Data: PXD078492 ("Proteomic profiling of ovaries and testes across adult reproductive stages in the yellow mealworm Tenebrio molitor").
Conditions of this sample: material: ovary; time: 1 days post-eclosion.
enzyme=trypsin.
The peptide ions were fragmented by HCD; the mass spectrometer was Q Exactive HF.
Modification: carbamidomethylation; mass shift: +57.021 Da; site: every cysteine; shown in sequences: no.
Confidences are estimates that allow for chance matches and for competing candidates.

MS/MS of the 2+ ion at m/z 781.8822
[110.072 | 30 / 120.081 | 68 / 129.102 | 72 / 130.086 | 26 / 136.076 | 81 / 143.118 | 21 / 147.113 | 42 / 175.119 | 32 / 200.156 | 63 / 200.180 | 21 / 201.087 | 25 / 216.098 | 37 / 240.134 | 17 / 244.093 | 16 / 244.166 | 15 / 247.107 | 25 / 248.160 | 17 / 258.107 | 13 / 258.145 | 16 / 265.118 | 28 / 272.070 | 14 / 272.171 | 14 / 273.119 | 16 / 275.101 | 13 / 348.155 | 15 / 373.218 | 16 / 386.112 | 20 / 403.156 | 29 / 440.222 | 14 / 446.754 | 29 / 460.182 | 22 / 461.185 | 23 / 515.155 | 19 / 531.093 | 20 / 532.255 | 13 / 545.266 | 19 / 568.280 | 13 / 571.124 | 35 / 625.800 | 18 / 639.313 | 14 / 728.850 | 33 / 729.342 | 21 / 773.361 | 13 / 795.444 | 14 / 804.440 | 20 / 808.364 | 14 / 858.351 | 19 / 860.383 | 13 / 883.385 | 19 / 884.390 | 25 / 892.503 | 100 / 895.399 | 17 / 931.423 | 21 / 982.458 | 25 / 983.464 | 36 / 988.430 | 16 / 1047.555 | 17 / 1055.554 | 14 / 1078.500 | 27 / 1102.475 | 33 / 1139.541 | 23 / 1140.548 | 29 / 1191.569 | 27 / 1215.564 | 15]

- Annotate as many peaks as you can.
  175.119  y1
532.255  y4
860.383  y7
931.423  y8
1078.500  y9
1191.569  y10
216.098  b2
273.119  b3
773.361  parent-17^2
120.081  immonium F

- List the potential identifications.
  {"NTGVLFANDVNNER": "99%"}

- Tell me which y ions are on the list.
  y1, y4, y7, y8, y9 and y10.

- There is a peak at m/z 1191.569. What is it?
  For m/z 1191.569, the assignment is y10: the last 10 residues (LFANDVNNER), charge 1+.

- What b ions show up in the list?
  b2 and b3.

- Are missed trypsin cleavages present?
  Missed cleavages: none.